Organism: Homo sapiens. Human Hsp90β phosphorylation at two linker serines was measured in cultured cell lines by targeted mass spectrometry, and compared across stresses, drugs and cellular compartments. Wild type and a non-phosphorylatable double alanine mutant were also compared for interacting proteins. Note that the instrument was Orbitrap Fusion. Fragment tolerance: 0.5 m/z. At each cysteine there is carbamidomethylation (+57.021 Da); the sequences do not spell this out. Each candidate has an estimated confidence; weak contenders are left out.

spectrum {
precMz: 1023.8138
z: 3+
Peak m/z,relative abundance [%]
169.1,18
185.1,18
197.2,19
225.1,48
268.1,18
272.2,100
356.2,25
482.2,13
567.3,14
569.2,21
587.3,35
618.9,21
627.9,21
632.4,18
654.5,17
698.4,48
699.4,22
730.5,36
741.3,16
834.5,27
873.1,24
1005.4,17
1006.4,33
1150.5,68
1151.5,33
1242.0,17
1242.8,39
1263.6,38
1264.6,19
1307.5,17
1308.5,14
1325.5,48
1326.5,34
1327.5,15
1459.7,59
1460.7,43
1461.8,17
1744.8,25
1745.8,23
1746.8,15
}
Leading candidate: no peptide assigned